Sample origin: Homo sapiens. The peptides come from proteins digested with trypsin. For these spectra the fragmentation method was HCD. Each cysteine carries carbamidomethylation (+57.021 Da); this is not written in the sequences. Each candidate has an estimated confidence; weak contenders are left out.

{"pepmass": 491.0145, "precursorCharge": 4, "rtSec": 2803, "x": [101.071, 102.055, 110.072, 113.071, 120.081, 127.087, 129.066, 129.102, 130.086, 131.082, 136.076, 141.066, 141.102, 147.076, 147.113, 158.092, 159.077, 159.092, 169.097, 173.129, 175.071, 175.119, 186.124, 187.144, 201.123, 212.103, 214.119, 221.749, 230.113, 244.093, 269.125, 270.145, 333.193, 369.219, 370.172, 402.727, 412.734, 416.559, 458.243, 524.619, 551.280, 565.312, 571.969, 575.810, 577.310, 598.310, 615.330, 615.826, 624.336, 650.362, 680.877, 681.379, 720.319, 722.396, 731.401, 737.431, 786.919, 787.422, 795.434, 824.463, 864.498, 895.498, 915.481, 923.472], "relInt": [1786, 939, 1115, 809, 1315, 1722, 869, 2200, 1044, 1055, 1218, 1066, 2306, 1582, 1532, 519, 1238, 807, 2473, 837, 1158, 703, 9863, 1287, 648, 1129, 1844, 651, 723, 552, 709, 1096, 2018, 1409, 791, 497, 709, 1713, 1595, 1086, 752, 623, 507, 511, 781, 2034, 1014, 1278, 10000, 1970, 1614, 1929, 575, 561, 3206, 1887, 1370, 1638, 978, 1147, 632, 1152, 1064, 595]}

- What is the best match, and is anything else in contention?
  1. NVGTQTLPARPLDHQWK (confidence 0.99)

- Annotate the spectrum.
    101.071 imm(Q)
  110.072 imm(H)
  129.102 y1-H2O
  130.086 y1-NH3
  131.082 int GT-CO
  141.066 int GT-H2O
  141.102 int PA-CO
  147.113 y1
  159.077 int GT
  159.092 imm(W)
  169.097 int PA
  186.124 a2
  212.103 int TQ-H2O
  214.119 b2
  230.113 int TQ
  333.193 y2
  416.559 y10+++
  575.810 y9++
  598.310 y4
  615.330 y10-H2O++
  615.826 y10-NH3++
  624.336 y10++
  650.362 int PARPLD
  680.877 y11++
  681.379 y11++ M+1
  722.396 y12-H2O++
  731.401 y12++
  786.919 y13-NH3++
  787.422 y13-NH3++ M+1
  795.434 y13++
  915.481 y16-NH3++
  923.472 y7

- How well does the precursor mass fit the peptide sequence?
  The calculated m/z is 491.0142, so the error is +0.5 ppm.